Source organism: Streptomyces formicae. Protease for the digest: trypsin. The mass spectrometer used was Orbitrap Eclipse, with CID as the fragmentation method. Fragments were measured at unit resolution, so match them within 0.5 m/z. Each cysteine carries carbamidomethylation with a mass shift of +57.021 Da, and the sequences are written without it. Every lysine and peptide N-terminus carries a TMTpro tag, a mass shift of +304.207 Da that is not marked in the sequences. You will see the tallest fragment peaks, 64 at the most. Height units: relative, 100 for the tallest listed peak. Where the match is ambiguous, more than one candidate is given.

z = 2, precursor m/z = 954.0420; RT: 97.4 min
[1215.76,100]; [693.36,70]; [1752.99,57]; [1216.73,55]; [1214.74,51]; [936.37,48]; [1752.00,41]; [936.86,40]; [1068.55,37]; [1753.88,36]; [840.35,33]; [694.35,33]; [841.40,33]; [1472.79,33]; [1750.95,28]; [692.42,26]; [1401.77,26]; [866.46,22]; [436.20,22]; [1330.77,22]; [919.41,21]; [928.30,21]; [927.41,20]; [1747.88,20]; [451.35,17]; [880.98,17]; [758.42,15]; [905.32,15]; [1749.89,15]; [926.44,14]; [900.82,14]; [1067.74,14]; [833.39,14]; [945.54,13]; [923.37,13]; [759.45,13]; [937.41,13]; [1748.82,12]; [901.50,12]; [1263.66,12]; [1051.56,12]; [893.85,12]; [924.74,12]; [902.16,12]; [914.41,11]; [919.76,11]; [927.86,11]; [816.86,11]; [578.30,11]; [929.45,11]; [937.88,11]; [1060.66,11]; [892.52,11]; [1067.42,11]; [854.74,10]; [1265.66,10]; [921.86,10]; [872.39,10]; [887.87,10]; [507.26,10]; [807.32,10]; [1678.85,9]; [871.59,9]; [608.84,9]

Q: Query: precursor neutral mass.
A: 1906.069 Da [(m/z − 1.00728) × 2].

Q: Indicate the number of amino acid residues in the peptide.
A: It contains 16 residues.

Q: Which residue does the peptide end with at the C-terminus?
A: Arginine (R)

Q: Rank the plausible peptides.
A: MAADFPVILGGAALTR - 0.99

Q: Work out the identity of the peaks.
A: 436.20 (b1+); 507.26 (b2+); 578.30 (b3+); 693.36 (b4+); 694.35 (b4+ iso1); 758.42 (y8+); 840.35 (b5+); 871.59 (y9+); 919.41 (b6-H2O+); 1067.74 (y11+); 1214.74 (y12+)

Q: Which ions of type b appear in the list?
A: b1, b2, b3, b4 and b5.

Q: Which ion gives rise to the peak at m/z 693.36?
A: The ion b4+ accounts for m/z 693.36: the first 4 residues (MAAD), charge 1+.

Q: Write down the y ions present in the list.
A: y8, y9, y11 and y12.